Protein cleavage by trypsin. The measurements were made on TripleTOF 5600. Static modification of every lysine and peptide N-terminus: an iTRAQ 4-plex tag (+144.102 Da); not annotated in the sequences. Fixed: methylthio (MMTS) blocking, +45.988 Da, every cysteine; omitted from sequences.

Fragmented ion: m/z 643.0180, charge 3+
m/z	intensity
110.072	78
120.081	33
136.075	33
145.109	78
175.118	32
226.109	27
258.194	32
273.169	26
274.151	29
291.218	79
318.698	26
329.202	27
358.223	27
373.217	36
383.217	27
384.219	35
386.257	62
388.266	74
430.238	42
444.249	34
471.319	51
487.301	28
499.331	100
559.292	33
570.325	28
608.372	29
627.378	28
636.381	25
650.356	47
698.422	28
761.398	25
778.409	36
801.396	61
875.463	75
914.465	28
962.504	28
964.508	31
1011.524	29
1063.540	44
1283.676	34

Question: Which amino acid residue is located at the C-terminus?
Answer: R (arginine).

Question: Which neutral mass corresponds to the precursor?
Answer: By the relation M = (m/z − 1.00728) × 3, M is 1926.032 Da.

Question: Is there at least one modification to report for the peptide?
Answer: None to report.

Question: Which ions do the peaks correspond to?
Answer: 175.118 -> y1; 650.356 -> y6; 778.409 -> y7; 875.463 -> y8; 962.504 -> y9; 1063.540 -> y10; 273.169 -> b1; 386.257 -> b2; 499.331 -> b3; 636.381 -> b4; 318.698 -> b4^2+; 383.217 -> b5^2+; 761.398 -> y7-NH3; 110.072 -> Imm-H; 120.081 -> Imm-F; 145.109 -> cleaved tag

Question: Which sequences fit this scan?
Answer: QLLHEVTSPQAFSGLR, 0.99

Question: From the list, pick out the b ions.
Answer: b1, b2, b3, b4 and b5.

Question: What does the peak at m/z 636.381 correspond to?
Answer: m/z 636.381 is b4: the first 4 residues (QLLH), charge 1+.